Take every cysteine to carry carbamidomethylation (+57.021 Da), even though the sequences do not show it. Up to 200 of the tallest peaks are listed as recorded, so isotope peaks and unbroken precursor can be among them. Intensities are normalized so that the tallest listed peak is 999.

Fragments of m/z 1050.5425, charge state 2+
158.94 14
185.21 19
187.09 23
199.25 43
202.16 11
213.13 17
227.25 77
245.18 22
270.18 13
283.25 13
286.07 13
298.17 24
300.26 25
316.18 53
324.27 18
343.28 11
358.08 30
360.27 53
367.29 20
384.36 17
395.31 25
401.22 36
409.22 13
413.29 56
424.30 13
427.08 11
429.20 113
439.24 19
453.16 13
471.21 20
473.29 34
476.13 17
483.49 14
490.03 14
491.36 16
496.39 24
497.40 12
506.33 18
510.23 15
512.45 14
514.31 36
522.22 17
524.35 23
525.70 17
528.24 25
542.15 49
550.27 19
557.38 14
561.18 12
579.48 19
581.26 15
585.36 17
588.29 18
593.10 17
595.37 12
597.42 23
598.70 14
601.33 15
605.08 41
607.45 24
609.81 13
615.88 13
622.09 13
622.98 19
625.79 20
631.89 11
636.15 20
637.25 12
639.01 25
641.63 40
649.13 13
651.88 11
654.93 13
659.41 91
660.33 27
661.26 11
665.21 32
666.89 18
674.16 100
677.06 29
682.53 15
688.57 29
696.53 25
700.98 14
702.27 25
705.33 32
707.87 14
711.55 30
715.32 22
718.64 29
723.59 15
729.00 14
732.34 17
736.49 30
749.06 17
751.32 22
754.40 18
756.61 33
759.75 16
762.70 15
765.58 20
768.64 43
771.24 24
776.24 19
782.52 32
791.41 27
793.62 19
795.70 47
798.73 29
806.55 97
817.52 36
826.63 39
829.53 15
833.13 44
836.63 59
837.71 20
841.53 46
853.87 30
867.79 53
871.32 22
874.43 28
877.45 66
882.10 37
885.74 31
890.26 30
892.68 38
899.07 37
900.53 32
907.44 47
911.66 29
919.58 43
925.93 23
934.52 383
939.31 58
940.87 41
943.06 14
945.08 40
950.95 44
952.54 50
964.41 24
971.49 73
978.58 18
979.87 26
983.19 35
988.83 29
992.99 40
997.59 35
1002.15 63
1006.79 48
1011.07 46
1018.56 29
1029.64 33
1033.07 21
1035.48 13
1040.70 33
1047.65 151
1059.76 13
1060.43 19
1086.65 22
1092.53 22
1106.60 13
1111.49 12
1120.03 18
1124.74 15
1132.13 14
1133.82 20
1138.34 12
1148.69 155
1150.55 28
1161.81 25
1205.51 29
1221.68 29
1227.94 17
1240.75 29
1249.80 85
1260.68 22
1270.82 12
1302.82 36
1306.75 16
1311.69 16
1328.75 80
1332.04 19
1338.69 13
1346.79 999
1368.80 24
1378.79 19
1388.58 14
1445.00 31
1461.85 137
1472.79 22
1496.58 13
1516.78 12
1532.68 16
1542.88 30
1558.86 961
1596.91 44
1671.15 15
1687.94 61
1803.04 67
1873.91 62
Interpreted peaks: y3 at 360.27, y4 at 473.29, y5 at 659.41, y6 at 806.55, y7 at 877.45, y8 at 934.52, y9 at 1047.65, y10 at 1148.69, y11 at 1249.80, y12 at 1346.79, y12^2 at 674.16, y13 at 1461.85, y14 at 1558.86, y15 at 1687.94, y17 at 1873.91, b2 at 227.25, b4 at 413.29, b9 at 952.54, y9-H2O at 1029.64, y12-H2O at 1328.75, b4-H2O at 395.31, b7-H2O at 736.49, a2 at 199.25, a5 at 514.31, y5+i at 660.33
First choice: ILADEPDPTTLGAFWLANR [0.99]
Mods: none
Molecular formula: C96H146N24O29
Calculated mass: 2099.0688 Da
Precursor error: +0.8 ppm

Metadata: Recorded for this sample: run type: fraction series; organism: Candidatus Nanohaloarchaeum antarcticus with Halorubrum lacusprofundi (enrichment co-culture); material: cells (whole cell protein extract); extract: SDS-PAGE gel slice, in-gel trypsin digest; fraction: gel slice 52-95 kDa. Cleaved with trypsin. The experiment used Orbitrap Fusion Lumos as its mass spectrometer. Fragments were measured at unit resolution, so match them within 0.5 m/z.